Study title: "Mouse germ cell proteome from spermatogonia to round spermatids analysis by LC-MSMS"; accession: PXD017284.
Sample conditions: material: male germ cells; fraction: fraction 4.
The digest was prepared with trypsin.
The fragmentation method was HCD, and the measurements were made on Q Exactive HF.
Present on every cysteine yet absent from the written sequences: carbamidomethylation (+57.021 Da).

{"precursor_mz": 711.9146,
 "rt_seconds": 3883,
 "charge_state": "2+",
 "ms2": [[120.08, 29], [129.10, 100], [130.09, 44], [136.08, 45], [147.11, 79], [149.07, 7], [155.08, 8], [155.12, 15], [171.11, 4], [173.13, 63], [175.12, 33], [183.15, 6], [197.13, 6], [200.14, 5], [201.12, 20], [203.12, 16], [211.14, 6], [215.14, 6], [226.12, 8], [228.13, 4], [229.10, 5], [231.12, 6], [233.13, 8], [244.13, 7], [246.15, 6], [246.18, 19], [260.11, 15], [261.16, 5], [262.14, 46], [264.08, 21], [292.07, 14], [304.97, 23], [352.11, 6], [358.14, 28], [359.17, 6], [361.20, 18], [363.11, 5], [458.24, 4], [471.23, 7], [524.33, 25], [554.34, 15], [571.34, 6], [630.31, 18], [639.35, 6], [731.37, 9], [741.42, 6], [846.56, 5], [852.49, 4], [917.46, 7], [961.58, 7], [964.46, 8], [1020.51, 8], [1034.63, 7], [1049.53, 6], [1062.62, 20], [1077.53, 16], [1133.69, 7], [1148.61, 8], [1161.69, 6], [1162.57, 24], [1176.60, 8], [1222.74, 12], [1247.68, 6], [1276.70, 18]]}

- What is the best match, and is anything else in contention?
  SIDGPIRLPIVDK
Confidence: 99%
Runners-up: none

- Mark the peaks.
  129.10 → y(1)-H2O
130.09 → y(1)-NH3
147.11 → y(1)
173.13 → a(2)
201.12 → b(2)
244.13 → y(2)-H2O
262.14 → y(2)
361.20 → y(3)
554.34 → y(10)++
571.34 → y(5)
852.49 → b(8)
1034.63 → a(10)
1062.62 → b(10)
1133.69 → a(11)
1161.69 → b(11)